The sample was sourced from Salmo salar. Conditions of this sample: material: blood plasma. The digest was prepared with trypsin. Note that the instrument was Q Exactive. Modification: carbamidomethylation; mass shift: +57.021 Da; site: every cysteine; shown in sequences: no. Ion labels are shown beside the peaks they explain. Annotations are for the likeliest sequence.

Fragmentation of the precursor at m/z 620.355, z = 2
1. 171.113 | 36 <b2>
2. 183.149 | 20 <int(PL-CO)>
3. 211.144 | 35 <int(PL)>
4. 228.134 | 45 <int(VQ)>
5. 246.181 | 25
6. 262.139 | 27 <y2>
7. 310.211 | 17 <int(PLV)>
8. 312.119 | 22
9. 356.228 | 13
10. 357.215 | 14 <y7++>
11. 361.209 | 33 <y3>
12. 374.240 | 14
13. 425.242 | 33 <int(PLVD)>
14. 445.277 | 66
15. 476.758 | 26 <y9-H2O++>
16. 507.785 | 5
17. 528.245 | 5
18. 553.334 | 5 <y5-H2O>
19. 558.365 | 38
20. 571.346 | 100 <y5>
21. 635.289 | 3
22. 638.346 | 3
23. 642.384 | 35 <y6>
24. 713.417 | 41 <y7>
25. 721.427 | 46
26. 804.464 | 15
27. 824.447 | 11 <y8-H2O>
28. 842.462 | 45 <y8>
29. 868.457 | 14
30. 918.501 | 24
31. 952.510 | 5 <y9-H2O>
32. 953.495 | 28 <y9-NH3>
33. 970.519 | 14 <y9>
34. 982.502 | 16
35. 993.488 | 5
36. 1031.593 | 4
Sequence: GLVQEAAPLVDK
Match confidence: 0.99
Lower-ranked matches: none close
Modifications: none | Elemental formula: C55H94N14O18 | Matched intensity: 64% | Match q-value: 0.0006 | Precursor neutral mass: 1238.695 Da | Peptide ends: one end was not made by the enzyme | Order not fixed by the main ion series: G1-L2, P8-L9, D11-K12